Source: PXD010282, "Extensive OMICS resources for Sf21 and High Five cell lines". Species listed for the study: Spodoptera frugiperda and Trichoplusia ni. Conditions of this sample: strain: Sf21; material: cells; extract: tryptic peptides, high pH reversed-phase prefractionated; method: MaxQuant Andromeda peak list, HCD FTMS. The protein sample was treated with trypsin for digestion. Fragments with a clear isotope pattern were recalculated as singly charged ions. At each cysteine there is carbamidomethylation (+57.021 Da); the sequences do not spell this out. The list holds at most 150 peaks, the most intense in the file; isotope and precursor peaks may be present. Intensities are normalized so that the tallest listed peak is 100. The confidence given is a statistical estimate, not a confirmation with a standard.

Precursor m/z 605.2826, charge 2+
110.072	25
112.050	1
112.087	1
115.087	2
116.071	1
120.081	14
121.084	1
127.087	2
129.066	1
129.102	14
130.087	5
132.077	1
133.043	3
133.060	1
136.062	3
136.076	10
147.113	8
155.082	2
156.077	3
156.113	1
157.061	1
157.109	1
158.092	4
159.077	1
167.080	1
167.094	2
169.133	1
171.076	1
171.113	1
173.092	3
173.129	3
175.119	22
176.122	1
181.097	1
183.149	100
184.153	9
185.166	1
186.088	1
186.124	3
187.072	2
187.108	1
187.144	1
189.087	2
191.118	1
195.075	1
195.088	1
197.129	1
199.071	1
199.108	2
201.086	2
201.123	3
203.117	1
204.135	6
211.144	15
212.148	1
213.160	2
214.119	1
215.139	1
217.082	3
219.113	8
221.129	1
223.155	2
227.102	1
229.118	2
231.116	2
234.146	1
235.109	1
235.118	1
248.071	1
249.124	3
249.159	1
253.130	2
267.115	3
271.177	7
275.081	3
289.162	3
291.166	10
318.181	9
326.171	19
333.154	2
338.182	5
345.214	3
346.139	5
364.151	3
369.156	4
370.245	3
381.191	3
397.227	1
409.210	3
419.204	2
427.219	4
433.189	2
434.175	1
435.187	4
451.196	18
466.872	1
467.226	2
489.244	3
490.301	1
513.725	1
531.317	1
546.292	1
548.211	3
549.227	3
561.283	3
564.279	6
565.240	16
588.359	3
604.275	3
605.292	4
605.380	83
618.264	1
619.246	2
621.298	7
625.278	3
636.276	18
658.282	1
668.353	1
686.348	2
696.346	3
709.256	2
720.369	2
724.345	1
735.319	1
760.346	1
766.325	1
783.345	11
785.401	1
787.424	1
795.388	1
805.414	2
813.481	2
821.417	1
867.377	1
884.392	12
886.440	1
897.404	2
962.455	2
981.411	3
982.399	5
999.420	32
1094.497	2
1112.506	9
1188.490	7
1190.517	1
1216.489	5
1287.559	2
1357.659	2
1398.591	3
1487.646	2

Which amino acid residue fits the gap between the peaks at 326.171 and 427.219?
gap=101.048; residue=threonine (T); residue mass=101.048

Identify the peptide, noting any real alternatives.
PIDTFANCSGK
Chance of being right: 99%
Close rivals: none

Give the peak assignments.
  183.149 a2
  999.420 y9
  326.171 b3
  636.276 y6
  451.196 y4
  565.240 y5
  211.144 b2
  120.081 imm. F
  129.102 y1-18
  884.392 y8
  783.345 y7
  291.166 y3
  1112.506 y10
  184.153 a2 iso1
  147.113 y1
  219.113 internal-FA
  204.135 y2
  130.087 y1-17
  982.399 y9-17
  346.139 internal-DTF-18
  435.187 internal-DTFA
  158.092 internal-AN-28
  427.219 b4
  249.124 internal-TF
  548.211 y5-17
  364.151 internal-DTF
  275.081 internal-NC
  981.411 y9-18
  217.082 internal-DT
  409.210 b4-18
  133.043 imm. C(cam)
  201.123 internal-ID-28
  186.124 y2-18
  333.154 internal-FAN
  1094.497 y10-18
  619.246 y6-17
  189.087 internal-DT-28
  229.118 internal-ID
  433.189 y4-18
  186.088 internal-AN
  199.071 internal-DT-18
  221.129 internal-TF-28
  212.148 b2 iso1
  187.108 y2-17
  766.325 y7-17
  191.118 internal-FA-28
  248.071 internal-CS
  618.264 y6-18
  121.084 imm. F iso1

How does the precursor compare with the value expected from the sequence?
Calc. m/z 605.2821, error +0.9 ppm.